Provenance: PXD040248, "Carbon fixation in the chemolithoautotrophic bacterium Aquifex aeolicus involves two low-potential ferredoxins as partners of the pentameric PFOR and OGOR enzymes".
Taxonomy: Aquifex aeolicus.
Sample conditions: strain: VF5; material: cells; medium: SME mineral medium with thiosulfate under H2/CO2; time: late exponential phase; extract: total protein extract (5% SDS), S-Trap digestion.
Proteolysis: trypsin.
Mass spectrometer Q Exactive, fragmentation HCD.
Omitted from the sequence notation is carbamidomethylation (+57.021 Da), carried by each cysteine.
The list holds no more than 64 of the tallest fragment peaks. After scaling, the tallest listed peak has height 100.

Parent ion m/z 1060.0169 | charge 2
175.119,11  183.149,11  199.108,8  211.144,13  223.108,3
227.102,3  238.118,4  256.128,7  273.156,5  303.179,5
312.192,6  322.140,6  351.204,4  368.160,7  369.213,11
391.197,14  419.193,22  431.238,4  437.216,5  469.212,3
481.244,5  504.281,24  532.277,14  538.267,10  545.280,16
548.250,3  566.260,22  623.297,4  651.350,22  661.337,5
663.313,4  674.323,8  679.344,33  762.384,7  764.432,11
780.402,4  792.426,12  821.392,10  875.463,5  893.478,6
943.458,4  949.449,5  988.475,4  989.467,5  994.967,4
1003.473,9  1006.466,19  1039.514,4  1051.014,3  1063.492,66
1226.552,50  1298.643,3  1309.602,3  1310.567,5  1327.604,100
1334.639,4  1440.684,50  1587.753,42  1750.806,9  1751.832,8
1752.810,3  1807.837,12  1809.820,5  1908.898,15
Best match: LPTGYFITYGGQFENQQR (almost certain, 99%)
Elemental formula: C97H139N25O29
Precursor error: +1.0 ppm
Explained intensity: 88%
Cleavages seen: 17 of 17
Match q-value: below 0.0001
From protein: Cation efflux system (AcrB/AcrD/AcrF family) (acrD3, O66770)
Location: 835-852
Protein's organism: Aquifex aeolicus
Order not fixed by the main ion series: none
Peak identities: 175.12 y1; 303.18 y2; 431.24 y3; 545.28 y4; 674.32 y5; 821.39 y6; 949.45 y7; 1006.47 y8; 1063.49 y9; 1226.55 y10; 1327.60 y11; 1440.68 y12; 1587.75 y13; 1750.81 y14; 1807.84 y15; 1908.90 y16; 1003.47 y17 2+; 211.14 b2; 312.19 b3; 369.21 b4; 532.28 b5; 679.34 b6; 792.43 b7; 893.48 b8; 1298.64 b12; 1309.60 y11-H2O; 1310.57 y11-NH3; 994.97 y17-NH3 2+; 351.20 b4-H2O; 661.34 b6-H2O; 875.46 b8-H2O; 183.15 a2; 504.28 a5; 651.35 a6; 764.43 a7; 1051.01 parent-H2O 2+; 199.11 internal PT; 238.12 internal PTG-H2O; 256.13 internal PTG; 322.14 internal TGY; 368.16 internal GYF; 419.19 internal PTGY; 469.21 internal TGYF; 481.24 internal GYFI; 566.26 internal PTGYF